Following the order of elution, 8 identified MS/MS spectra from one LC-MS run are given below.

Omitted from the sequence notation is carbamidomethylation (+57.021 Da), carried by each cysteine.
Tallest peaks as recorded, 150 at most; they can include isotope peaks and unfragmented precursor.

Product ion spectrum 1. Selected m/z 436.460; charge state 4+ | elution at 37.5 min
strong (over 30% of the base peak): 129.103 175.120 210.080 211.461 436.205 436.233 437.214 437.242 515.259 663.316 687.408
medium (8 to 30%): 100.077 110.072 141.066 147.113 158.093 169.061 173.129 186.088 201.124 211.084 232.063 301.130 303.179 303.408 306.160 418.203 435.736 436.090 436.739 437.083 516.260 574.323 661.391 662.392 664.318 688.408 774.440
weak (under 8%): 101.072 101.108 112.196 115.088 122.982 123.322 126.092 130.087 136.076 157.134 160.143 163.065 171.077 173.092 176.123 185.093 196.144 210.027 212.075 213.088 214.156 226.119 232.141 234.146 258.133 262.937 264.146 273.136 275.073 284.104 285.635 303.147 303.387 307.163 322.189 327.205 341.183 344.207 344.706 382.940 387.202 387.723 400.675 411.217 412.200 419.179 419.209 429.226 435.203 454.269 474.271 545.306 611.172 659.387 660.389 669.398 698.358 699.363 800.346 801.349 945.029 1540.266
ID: KYHPDTNKEDPDAGR (prob. 90%)
Peak labels: 101.108 [a1], 110.072 [H immonium], 136.076 [Y immonium], 158.093 [y1-NH3], 175.120 [y1], 176.123 [y1+i], 232.141 [y2], 258.133 [y5(2+)], 303.179 [y3], 411.217 [b3-H2O], 412.200 [b3-NH3], 418.203 [y4], 419.209 [y4+i], 429.226 [b3], 515.259 [y5], 516.260 [y5+i], 663.316 [b11(2+)]

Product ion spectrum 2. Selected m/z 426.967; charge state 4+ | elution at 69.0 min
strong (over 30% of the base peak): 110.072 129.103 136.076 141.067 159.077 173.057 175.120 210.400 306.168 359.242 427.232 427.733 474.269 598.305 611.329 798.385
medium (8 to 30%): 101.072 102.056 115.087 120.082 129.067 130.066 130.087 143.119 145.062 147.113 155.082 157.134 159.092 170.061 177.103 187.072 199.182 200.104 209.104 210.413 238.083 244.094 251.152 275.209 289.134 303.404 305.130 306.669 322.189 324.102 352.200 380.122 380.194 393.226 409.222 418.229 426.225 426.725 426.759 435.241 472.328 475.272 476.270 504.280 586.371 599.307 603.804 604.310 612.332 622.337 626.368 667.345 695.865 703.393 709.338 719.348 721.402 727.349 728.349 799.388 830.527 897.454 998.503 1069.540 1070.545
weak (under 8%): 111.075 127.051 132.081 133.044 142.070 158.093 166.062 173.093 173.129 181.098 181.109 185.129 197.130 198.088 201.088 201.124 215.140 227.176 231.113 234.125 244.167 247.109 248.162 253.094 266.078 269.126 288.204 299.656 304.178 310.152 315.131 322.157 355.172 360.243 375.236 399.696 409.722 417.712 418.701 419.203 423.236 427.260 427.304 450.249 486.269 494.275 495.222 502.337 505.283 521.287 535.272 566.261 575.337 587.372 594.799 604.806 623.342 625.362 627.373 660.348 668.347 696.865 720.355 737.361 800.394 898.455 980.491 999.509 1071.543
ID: ADGAAIHATVAEYCKK (prob. 99%)
Peak labels: 102.056 [E immonium], 110.072 [H immonium], 111.075 [H immonium+i], 129.103 [y1-H2O], 130.087 [y1-NH3], 133.044 [C(cam) immonium], 136.076 [Y immonium], 147.113 [y1], 159.077 [a2], 187.072 [b2], 200.104 [y4(3+)], 244.094 [b3], 275.209 [y2], 299.656 [y4(2+)], 310.152 [int. HAT], 315.131 [b4], 322.189 [int. AIH], 355.172 [y5-H2O(2+)], 393.226 [int. AAIH], 399.696 [y6(2+)], 409.222 [int. HATV], 423.236 [int. IHAT], 435.241 [y3], 535.272 [y9(2+)], 594.799 [y10-H2O(2+)], 598.305 [y4], 599.307 [y4+i], 603.804 [y10(2+)], 604.310 [y10(2+)+i], 604.806 [y10(2+)+2i], 660.348 [y11(2+)], 695.865 [y12(2+)], 709.338 [y5-H2O], 727.349 [y5], 728.349 [y5+i], 798.385 [y6], 799.388 [y6+i], 800.394 [y6+2i], 897.454 [y7], 898.455 [y7+i], 980.491 [y8-H2O], 998.503 [y8], 999.509 [y8+i], 1069.540 [y9], 1070.545 [y9+i], 1071.543 [y9+2i]

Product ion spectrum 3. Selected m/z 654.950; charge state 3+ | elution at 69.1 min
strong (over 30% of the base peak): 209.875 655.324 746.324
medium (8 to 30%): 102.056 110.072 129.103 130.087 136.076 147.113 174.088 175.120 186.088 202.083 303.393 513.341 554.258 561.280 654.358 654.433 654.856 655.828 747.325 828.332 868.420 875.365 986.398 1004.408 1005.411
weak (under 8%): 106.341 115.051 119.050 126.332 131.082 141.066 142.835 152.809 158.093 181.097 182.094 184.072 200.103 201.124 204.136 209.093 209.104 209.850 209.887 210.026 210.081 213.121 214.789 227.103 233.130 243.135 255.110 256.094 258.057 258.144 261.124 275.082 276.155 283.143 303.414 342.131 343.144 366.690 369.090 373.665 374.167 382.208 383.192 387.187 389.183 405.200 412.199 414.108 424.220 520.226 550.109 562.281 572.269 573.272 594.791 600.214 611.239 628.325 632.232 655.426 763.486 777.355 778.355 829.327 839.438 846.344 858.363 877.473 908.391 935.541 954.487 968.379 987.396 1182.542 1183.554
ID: QATVGDCNIEEPEDEEK (prob. 99%)
Peak labels: 102.056 [E immonium], 129.103 [y1-H2O], 130.087 [y1-NH3], 147.113 [y1], 182.094 [b2-H2O], 200.103 [b2], 258.144 [y2-H2O], 276.155 [y2], 283.143 [b3-H2O], 342.131 [int. PED], 373.665 [y6(2+)], 382.208 [b4-H2O], 383.192 [b4-NH3], 387.187 [y3-H2O], 405.200 [y3], 520.226 [y4], 554.258 [b6-H2O], 572.269 [b6], 600.214 [int. PEDEE], 746.324 [y6], 747.325 [y6+i], 828.332 [b8-H2O], 846.344 [b8], 875.365 [y7], 986.398 [y8-H2O], 987.396 [y8-H2O+i], 1004.408 [y8], 1005.411 [y8+i]

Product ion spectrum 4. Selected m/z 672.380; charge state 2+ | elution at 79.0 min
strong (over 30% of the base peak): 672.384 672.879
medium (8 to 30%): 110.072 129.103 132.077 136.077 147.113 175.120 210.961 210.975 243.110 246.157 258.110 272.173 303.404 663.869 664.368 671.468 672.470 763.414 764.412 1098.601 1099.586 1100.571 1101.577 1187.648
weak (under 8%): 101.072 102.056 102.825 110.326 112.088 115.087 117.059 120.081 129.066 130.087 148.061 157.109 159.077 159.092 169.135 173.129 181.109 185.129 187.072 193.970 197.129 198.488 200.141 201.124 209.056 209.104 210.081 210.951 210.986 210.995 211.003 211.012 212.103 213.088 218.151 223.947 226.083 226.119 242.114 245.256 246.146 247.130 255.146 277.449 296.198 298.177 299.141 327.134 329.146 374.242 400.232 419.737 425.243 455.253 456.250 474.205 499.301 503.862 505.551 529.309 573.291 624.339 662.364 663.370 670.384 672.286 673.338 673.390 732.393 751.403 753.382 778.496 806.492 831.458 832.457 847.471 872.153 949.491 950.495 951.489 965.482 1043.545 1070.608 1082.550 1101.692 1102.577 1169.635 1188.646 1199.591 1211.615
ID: RPSGVPLVYEAR (prob. 90%)
Peak labels: 102.056 [E immonium], 112.088 [R-NH3 immonium], 136.077 [Y immonium], 157.109 [y1-H2O], 175.120 [y1], 246.157 [y2], 663.869 [prec-NH3(2+)], 664.368 [prec-NH3(2+)+i], 778.496 [a8], 806.492 [b8], 847.471 [y7], 1070.608 [a10], 1098.601 [b10], 1169.635 [b11], 1187.648 [y11], 1188.646 [y11+i]

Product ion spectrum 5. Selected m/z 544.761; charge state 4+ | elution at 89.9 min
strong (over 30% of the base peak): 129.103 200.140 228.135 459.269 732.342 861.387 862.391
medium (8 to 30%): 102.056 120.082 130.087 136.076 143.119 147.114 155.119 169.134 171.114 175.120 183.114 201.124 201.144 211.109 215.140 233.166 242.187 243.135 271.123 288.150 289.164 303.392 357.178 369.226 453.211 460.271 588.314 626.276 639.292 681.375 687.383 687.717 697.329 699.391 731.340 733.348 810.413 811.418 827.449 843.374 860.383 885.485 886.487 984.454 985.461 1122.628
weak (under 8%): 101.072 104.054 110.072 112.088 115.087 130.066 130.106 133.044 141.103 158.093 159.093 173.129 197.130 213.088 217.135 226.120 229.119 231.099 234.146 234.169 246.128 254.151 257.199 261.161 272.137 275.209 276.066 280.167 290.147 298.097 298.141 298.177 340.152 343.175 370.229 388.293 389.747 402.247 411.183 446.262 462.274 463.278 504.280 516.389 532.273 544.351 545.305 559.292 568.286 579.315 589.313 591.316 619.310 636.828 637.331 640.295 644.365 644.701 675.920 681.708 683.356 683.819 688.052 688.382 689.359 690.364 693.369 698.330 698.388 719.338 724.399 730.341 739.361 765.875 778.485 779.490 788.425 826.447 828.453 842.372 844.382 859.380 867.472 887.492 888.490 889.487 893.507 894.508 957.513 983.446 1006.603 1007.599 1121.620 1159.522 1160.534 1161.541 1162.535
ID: CHLTNIACLMHNKYDASK (prob. 90%)
Peak labels: 104.054 [M immonium], 110.072 [H immonium], 129.103 [y1-H2O], 130.087 [y1-NH3], 130.106 [y1-H2O+i], 133.044 [a1], 136.076 [Y immonium], 147.114 [y1], 234.146 [y2], 298.097 [b2], 411.183 [b3], 626.276 [b5], 683.819 [y11(2+)], 719.338 [y12(2+)], 739.361 [b6]

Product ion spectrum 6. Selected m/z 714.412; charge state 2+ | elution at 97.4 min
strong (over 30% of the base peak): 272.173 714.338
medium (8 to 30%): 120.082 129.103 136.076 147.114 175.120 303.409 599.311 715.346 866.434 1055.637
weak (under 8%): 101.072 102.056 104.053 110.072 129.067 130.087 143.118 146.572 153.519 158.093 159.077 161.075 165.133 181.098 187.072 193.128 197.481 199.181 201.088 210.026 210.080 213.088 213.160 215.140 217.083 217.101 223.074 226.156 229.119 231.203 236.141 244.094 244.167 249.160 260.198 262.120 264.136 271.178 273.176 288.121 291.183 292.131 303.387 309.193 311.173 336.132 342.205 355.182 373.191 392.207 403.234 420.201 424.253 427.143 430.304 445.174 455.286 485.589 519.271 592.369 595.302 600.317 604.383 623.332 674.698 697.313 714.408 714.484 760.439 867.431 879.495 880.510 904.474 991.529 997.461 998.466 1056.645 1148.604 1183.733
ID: M[Oxidation]PKPVVQAMGILK (prob. 99%)
Peak labels: 101.072 [Q immonium], 104.053 [M immonium], 129.103 [y1-H2O], 130.087 [y1-NH3], 147.114 [y1], 181.098 [b2-CH4SO], 217.101 [a2], 260.198 [y2], 309.193 [b3-CH4SO], 355.182 [b3-H2O], 373.191 [b3], 430.304 [y4], 519.271 [b10-H2O(2+)], 592.369 [y11(2+)], 604.383 [b6-CH4SO], 714.408 [prec(2+)], 760.439 [y7], 1055.637 [y10], 1056.645 [y10+i], 1183.733 [y11]

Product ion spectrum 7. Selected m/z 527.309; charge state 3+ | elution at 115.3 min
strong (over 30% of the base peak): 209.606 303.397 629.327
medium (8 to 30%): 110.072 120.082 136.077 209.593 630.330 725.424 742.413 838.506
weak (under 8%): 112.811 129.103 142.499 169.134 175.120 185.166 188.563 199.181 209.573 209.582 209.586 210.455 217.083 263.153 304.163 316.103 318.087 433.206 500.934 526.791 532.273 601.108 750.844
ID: GKTLPDLILPVEER (prob. 99%)
Peak labels: 175.120 [y1], 304.163 [y2], 433.206 [y3], 532.273 [y4], 629.327 [y5], 630.330 [y5+i], 725.424 [b7], 742.413 [y6], 838.506 [b8]

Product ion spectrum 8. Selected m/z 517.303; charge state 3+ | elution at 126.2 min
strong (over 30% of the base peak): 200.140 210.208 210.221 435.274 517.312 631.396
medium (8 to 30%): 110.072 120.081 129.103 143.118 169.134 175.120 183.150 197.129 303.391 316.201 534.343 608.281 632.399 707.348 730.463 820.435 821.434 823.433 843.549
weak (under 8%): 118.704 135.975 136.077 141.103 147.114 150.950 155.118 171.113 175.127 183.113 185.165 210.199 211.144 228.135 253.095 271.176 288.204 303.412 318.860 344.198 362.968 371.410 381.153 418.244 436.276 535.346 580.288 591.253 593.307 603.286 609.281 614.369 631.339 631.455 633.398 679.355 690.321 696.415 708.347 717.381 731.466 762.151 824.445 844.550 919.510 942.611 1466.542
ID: NLQDHVLVPVFLR (prob. 99%)
Peak labels: 110.072 [H immonium], 120.081 [F immonium], 169.134 [int. VP-CO], 175.120 [y1], 197.129 [int. VP], 200.140 [a2], 228.135 [b2], 253.095 [int. DH], 271.176 [y2-NH3], 288.204 [y2], 316.201 [y5(2+)], 344.198 [int. PVF], 381.153 [int. QDH], 418.244 [y3-NH3], 435.274 [y3], 436.276 [y3+i], 534.343 [y4], 535.346 [y4+i], 580.288 [a5], 591.253 [b5-NH3], 608.281 [b5], 609.281 [b5+i], 614.369 [y5-NH3], 631.396 [y5], 632.399 [y5+i], 633.398 [y5+2i], 679.355 [a6], 690.321 [b6-NH3], 707.348 [b6], 708.347 [b6+i], 730.463 [y6], 731.466 [y6+i], 820.435 [b7], 821.434 [b7+i], 843.549 [y7], 844.550 [y7+i], 919.510 [b8], 942.611 [y8]

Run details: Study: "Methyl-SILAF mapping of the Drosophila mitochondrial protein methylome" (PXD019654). Taxonomy: Drosophila melanogaster. Digestion of the proteins employed trypsin. Fragmentation technique: HCD.